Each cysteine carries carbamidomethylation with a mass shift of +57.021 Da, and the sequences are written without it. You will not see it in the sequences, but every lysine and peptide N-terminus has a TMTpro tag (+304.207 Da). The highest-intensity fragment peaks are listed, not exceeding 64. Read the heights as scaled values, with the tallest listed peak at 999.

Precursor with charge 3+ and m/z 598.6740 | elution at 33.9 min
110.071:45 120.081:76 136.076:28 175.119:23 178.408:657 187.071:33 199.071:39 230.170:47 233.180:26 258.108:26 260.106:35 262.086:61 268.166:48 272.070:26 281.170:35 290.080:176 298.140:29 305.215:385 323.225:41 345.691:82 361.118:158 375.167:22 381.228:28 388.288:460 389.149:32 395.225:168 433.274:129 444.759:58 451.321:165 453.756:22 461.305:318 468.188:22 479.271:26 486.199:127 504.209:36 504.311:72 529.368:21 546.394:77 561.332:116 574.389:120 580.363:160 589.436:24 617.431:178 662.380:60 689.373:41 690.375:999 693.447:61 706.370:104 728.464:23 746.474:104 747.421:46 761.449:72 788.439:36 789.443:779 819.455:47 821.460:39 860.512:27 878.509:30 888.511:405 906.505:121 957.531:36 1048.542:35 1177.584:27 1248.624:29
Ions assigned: none
First choice: no confident match
Observed mass: 1793.000 Da

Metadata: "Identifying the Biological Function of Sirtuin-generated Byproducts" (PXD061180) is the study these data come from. Sample from Homo sapiens. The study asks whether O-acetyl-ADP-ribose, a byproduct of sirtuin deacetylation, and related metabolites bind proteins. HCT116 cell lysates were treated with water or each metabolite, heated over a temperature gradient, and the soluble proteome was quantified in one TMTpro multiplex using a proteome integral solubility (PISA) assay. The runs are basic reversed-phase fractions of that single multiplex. Recorded for this sample: strain: HCT116; material: cell lysate; extract: soluble fraction after 48-58 °C heat gradient; multiplexed treatments: water control, O-acetyl-ADP-ribose, ADP-ribose, nicotinamide, NAD, AMP (1 mM each). Protease for the digest: trypsin. MS/MS on Orbitrap Fusion Lumos, fragmentation by HCD.